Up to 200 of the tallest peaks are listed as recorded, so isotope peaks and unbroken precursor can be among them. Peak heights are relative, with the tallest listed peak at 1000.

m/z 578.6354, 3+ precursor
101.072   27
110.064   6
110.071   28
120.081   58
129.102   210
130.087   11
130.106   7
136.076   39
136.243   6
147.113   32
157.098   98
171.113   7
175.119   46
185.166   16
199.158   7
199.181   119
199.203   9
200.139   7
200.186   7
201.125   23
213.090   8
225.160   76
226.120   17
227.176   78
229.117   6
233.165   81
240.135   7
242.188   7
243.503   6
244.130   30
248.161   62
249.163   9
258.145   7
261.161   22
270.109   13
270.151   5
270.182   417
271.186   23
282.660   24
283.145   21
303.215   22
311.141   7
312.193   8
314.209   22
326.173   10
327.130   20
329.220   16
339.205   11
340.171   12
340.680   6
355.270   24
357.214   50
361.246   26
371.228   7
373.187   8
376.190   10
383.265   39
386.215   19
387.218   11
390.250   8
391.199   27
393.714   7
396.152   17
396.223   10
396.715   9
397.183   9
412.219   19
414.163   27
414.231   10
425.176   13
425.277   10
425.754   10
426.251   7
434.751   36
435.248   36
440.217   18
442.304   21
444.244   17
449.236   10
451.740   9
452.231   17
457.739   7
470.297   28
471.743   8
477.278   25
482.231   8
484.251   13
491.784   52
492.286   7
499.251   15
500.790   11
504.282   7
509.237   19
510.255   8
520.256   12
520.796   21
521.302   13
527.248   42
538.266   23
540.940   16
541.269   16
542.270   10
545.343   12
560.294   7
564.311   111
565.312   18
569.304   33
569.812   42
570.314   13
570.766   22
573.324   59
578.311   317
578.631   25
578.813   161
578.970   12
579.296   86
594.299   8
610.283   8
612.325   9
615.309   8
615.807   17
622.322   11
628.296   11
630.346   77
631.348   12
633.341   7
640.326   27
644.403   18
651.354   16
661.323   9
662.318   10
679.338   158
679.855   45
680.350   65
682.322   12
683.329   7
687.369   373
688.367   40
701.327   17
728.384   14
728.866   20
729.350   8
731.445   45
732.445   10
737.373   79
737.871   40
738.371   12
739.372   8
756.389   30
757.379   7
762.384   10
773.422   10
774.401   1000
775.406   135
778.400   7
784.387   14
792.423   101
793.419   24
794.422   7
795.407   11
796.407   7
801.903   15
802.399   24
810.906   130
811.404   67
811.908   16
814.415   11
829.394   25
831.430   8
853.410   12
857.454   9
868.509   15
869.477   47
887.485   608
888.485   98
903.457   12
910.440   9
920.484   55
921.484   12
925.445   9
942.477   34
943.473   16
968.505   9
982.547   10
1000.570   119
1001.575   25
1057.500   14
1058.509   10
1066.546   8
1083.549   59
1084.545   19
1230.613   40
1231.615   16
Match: IFDKFYQIDSSSKR [0.99]
Formula: C79H120N20O24 | Theoretical neutral mass: 1732.8784 Da | Cleavages seen: 13 of 13 | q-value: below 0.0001 | Protein: histidine kinase (MMP1120, Q6LY71) | Protein positions: 558-571
Annotation:
- immonium Q, 101.07
- immonium F, 120.08
- immonium Y, 136.08
- y_1, 175.12
- a_2, 233.17
- b_4-NH3^2, 244.13
- b_2, 261.16
- y_5^2, 282.66
- y_2, 303.22
- y_6^2, 340.17
- b_3, 376.19
- y_3, 390.25
- int(FDK), 391.20
- y_7^2, 396.72
- y_8-H2O^2, 451.74
- y_8-NH3^2, 452.23
- b_7^2, 471.74
- y_4, 477.28
- b_4, 504.28
- int(FDKF), 538.27
- y_13^3, 540.94
- y_5, 564.31
- y_5 isotope, 565.31
- parent^3, 578.63
- parent^3 isotope, 578.97
- y_10^2, 615.81
- b_5-H2O, 633.34
- b_5, 651.35
- y_6-H2O, 661.32
- y_6-NH3, 662.32
- y_6, 679.34
- y_11^2, 679.86
- y_12-NH3^2, 728.87
- y_12^2, 737.37
- y_12^2 isotope, 737.87
- y_12^2 2nd isotope, 738.37
- y_7, 792.42
- y_7 isotope, 793.42
- y_7 2nd isotope, 794.42
- y_13-H2O^2, 801.90
- y_13-NH3^2, 802.40
- y_13^2, 810.91
- y_13^2 isotope, 811.40
- y_13^2 2nd isotope, 811.91
- b_6, 814.42
- y_8-NH3, 903.46
- y_8, 920.48
- y_8 isotope, 921.48
- b_7-NH3, 925.45
- b_7, 942.48
- b_7 isotope, 943.47
- y_9, 1083.55
- y_9 isotope, 1084.55
- y_10, 1230.61
- y_10 isotope, 1231.62
Another precursor seems to contribute: GVILSGGPDITK, charge 2, m/z 578.84; its peaks: y_1 147.11, b_2 157.10, y_2 248.16, b_3 270.18, y_3 361.25, b_4 383.27, b_5 470.30, y_5 573.32, y_6 630.35, y_7 687.37, y_8 774.40, y_9 887.49, y_10 1000.57

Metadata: Organisms in this study: Nitratidesulfovibrio vulgaris str. Hildenborough and Methanococcus maripaludis S2. Sample details: treatment: monoculture; material: whole cells; medium: CCMA medium, anaerobic, 37 °C; time: stationary phase. Digested with trypsin. Acquired on Orbitrap Exploris 480 with HCD.